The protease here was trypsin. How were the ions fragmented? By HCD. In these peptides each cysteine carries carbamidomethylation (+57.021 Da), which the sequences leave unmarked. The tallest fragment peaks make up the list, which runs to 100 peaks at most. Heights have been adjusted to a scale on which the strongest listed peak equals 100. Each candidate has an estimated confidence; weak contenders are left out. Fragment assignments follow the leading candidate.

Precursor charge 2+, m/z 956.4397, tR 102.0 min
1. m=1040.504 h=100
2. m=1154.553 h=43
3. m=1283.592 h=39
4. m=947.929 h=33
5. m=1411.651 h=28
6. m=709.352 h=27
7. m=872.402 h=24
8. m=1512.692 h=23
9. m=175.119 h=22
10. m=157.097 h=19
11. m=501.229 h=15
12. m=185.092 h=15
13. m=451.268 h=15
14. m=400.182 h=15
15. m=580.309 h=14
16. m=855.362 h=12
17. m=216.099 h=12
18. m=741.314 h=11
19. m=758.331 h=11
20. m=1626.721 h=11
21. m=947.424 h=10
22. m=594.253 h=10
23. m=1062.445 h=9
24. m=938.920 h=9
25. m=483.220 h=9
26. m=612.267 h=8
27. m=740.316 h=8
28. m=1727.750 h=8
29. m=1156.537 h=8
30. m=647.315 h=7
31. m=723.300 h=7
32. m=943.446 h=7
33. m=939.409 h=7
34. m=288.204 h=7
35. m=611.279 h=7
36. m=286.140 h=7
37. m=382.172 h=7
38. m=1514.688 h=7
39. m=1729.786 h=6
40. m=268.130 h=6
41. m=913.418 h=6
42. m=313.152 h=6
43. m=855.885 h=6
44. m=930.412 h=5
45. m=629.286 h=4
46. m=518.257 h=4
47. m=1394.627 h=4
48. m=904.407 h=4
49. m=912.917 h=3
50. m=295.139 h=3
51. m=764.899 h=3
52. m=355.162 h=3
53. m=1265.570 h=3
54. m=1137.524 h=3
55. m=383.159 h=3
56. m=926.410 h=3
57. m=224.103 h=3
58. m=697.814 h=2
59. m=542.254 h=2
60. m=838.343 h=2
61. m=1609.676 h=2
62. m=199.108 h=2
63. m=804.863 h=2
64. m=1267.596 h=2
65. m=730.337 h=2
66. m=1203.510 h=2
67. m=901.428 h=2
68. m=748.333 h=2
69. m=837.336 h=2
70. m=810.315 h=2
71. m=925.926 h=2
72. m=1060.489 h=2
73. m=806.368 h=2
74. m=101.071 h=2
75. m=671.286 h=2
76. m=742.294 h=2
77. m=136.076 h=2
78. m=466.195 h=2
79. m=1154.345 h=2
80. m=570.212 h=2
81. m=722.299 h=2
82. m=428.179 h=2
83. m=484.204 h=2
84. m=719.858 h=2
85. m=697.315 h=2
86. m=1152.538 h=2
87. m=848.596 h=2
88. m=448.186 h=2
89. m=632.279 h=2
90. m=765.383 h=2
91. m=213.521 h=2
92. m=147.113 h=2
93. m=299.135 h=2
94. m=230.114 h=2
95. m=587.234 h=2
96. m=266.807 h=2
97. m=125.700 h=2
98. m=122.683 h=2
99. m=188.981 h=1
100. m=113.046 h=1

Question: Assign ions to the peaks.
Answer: y1 at 175.119; y2 at 288.204; y3 at 451.268; y4 at 580.309; y5 at 709.352; y6 at 872.402; y7 at 943.446; y8 at 1040.504; y9 at 1154.553; y10 at 1283.592; y11 at 1411.651; y12 at 1512.692; y13 at 1626.721; y15++ at 912.917; b2 at 185.092; b3 at 286.140; b4 at 400.182; b5 at 501.229; b6 at 629.286; b7 at 758.331; b11 at 1203.510; y7-NH3 at 926.410; y9-NH3 at 1137.524; y10-H2O at 1265.570; y11-NH3 at 1394.627; y11-H2O++ at 697.315; y11-NH3++ at 697.814; y12-NH3++ at 748.333; y13-H2O++ at 804.863; y14-NH3++ at 855.885; y15-NH3++ at 904.407; b3-H2O at 268.130; b4-H2O at 382.172; b4-NH3 at 383.159; b5-H2O at 483.220; b5-NH3 at 484.204; b6-H2O at 611.279; b6-NH3 at 612.267; b7-H2O at 740.316; b7-NH3 at 741.314; b8-NH3 at 855.362; a2 at 157.097; a7 at 730.337; parent-H2O++ at 947.424; parent-NH3++ at 947.929; PT internal at 199.108; TN internal at 216.099; TQ internal at 230.114; PTN-H2O internal at 295.139; PTN internal at 313.152; PTNTQ internal at 542.254; immonium Q at 101.071; immonium Y at 136.076; y15++ M+1 at 913.418

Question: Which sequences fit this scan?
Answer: SPTNTQENPAYEEYIR (0.99)

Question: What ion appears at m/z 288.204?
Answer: You are looking at y2 at m/z 288.204, which corresponds to the last 2 residues (IR), charge 1+.

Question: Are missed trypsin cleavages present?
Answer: Zero.

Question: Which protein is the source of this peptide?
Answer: Peroxisomal acyl-coenzyme A oxidase 2 (ACOX2, Q99424), residues 656 to 671.

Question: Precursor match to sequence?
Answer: The calculated value is m/z 956.4396, and the resulting error is +0.1 ppm.